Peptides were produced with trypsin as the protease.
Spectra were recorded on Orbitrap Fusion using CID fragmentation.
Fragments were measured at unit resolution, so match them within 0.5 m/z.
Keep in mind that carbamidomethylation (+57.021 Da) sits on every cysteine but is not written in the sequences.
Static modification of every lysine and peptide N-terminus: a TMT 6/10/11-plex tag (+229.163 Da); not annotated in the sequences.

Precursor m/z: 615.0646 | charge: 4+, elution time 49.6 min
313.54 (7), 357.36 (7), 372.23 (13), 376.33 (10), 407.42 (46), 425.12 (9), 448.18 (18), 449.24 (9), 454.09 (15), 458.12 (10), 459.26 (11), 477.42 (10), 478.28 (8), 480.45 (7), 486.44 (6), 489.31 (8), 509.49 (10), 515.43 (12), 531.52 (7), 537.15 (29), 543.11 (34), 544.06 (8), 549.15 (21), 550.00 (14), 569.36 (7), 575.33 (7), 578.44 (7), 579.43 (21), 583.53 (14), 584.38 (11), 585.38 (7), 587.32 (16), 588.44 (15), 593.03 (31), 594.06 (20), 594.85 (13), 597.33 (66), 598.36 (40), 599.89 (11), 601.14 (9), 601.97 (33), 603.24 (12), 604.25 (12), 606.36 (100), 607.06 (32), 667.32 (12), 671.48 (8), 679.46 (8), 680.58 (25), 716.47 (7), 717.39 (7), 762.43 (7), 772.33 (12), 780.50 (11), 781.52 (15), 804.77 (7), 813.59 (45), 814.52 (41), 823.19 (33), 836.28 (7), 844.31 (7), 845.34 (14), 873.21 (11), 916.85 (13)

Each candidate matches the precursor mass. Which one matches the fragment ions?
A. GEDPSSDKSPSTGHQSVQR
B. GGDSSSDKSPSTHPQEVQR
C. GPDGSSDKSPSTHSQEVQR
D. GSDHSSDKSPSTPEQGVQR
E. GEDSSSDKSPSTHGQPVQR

Option D: GSDHSSDKSPSTPEQGVQR.

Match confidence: 98%
Fragment assignments: y7^2+ (407.42), b7^2+ or y8^2+ (458.12), y4 (459.26), b3 (489.31), y5-H2O (569.36), y5 (587.32), y11^2+ (593.03), b9-H2O^2+ (671.48), b9^2+ (680.58), y6 (716.47), y7 (813.59), b12^2+ (823.19), y14^2+ (873.21), y15^2+ (916.85)